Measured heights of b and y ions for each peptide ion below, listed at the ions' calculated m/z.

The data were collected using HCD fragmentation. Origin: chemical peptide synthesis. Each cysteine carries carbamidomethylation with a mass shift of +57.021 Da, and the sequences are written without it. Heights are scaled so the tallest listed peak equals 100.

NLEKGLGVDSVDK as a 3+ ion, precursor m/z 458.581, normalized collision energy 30
147.113=14 = y1
228.134=1 = b2
262.140=36 = y2
282.137=1 = y5++
328.192=1 = b6++
331.671=3 = y6++
356.703=1 = b7++
361.208=13 = y3
448.240=33 = y4
485.272=5 = b4
507.267=1 = b10++
509.282=7 = y10++
542.293=8 = b5
563.267=100 = y5
573.804=1 = y11++
630.346=4 = y12++
655.377=10 = b6
662.336=12 = y6
712.399=19 = b7
719.357=49 = y7
832.441=4 = y8
889.463=11 = y9
1017.557=1 = y10

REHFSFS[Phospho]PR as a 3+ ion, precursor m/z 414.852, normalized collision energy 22
175.119=7 = y1
212.109=15 = b3++
272.172=100 = y2
285.643=18 = b4++
286.151=10 = b2
293.623=2 = y4++
329.159=31 = b5++
337.139=1 = y5++
402.693=2 = b6++
410.673=13 = y6++
423.210=89 = b3
439.170=4 = y3
486.192=3 = b7++
570.278=7 = b4
586.238=12 = y4
673.271=28 = y5
820.339=5 = y6

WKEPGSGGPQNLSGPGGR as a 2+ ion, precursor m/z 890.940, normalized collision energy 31
175.119=4 = y1
232.140=2 = y2
289.162=1 = y3
315.182=28 = b2
386.215=10 = y4
443.236=21 = y5
444.224=69 = b3
491.757=4 = y10++
530.268=23 = y6
592.294=2 = y13++
620.805=3 = y14++
643.352=8 = y7
669.331=68 = y15++
669.826=47 = b13++
685.330=2 = b6
733.853=5 = y16++
757.395=8 = y8
797.900=7 = y17++
799.373=1 = b8
885.454=1 = y9
896.426=1 = b9
982.506=13 = y10
1024.485=1 = b10
1039.528=10 = y11
1096.549=12 = y12
1183.581=7 = y13
1240.603=10 = y14
1337.656=100 = y15
1338.644=72 = b13
1466.698=24 = y16

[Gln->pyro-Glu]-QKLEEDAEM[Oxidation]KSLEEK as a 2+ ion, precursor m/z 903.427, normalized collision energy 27
147.113=26 = y1
240.134=46 = b2
276.155=100 = y2
353.218=42 = b3
405.198=44 = y3
482.261=66 = b4
518.282=37 = y4
605.314=76 = y5
611.304=43 = b5
726.330=85 = b6
727.322=62 = y12++
733.409=28 = y6
765.853=17 = b13++
783.864=61 = y13++
797.368=27 = b7
830.375=57 = b14++
880.444=33 = y7
926.410=41 = b8
1009.487=51 = y8
1073.446=21 = b9
1080.524=82 = y9
1195.551=65 = y10
1201.541=28 = b10
1324.594=53 = y11
1401.657=23 = b12
1453.636=17 = y12
1530.699=49 = b13
1659.742=13 = b14

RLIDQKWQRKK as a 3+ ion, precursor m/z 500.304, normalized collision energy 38
147.113=14 = y1
270.192=9 = b2
275.208=6 = y2
373.227=4 = y5++
383.277=16 = b3
431.309=5 = y3
437.275=4 = y6++
498.303=100 = b4
501.304=5 = y7++
559.367=39 = y4
626.362=21 = b5
676.899=6 = b10++
745.447=56 = y5
754.457=15 = b6
873.542=8 = y6

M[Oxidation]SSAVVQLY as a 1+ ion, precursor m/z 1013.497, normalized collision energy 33
182.081=19 = y1
235.075=65 = b2
295.165=8 = y2
322.107=25 = b3
393.144=99 = b4
423.224=6 = y3
492.212=100 = b5
591.281=34 = b6
719.339=17 = b7
832.423=8 = b8

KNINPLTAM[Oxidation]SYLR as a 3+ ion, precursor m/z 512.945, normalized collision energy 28
175.119=8 = y1
235.640=4 = b4++
243.145=1 = b2
269.653=1 = y4++
284.166=13 = b5++
288.203=8 = y2
340.708=8 = b6++
343.171=9 = y5++
356.229=4 = b3
378.689=9 = y6++
391.232=22 = b7++
429.213=8 = y7++
451.266=11 = y3
470.272=100 = b4
500.268=3 = b9++
534.281=11 = y9++
538.298=46 = y4
567.325=46 = b5
680.409=21 = b6
685.334=39 = y5
756.371=36 = y6
781.457=9 = b7
852.494=8 = b8
857.419=86 = y7

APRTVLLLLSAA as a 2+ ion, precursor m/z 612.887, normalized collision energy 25
161.092=18 = y2
248.124=27 = y3
361.208=15 = y4
376.245=10 = b7++
432.787=67 = b8++
474.292=6 = y5
489.329=46 = b9++
525.314=3 = b5
532.845=23 = b10++
568.364=7 = b11++
638.398=9 = b6
751.482=45 = b7
864.567=100 = b8
977.651=67 = b9
1064.683=21 = b10

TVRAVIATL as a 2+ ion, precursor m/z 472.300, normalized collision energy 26
132.102=34 = y1
201.123=2 = b2
233.150=59 = y2
264.169=1 = b5++
304.187=5 = y3
320.711=3 = b6++
356.229=5 = b7++
357.224=3 = b3
406.753=10 = b8++
417.271=1 = y4
428.262=2 = b4
527.330=21 = b5
640.414=55 = b6
711.451=100 = b7
743.477=4 = y7
812.499=52 = b8